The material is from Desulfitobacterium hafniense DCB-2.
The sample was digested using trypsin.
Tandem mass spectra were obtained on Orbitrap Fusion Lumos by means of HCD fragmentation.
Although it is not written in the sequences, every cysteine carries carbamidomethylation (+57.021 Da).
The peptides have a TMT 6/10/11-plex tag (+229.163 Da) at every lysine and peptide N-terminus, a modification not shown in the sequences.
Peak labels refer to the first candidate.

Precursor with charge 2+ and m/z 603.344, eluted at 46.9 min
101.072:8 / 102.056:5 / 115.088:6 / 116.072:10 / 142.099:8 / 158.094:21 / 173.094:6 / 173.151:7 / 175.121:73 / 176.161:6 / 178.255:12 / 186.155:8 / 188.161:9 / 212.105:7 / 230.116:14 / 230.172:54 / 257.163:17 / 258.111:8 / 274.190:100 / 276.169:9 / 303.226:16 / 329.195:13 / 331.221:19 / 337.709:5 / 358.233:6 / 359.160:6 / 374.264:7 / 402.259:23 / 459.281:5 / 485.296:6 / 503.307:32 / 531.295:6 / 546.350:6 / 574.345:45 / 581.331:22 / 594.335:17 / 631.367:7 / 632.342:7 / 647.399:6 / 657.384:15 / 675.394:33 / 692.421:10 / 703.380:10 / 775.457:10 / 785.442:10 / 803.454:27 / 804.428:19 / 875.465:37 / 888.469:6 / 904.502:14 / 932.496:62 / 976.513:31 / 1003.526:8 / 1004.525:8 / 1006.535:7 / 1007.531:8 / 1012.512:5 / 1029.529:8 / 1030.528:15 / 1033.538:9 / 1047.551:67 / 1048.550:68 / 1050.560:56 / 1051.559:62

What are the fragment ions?
Q immonium 101.07, E immonium 102.06, y1-17 158.09, int(AT) 173.09, y1 175.12, int(TQ-18) 212.11, int(TQ) 230.12, whole tag 230.17, y2-17 257.16, int(QE) 258.11, y2 274.19, a1 303.23, b1 331.22, int(TQE) 359.16, a2 374.26, b2 402.26, b3-18 485.30, b3 503.31, y4 531.30, a4 546.35, b4 574.35, precursor-18^2+ 594.34, y5 632.34, a5 647.40, b5-18 657.38, b5 675.39, y6 703.38, a6 775.46, b6-18 785.44, b6 803.45, y7 804.43, y8 875.47, a7 904.50, b7 932.50

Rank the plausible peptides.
{"TATATQEVR": "99%"}

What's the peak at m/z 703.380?
The ion at m/z 703.380 is y6, corresponding to the last 6 residues (ATQEVR), charge 1+.

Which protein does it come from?
DNA helicase RecQ (Dhaf_2928, B8FYM8), residues 174 to 182.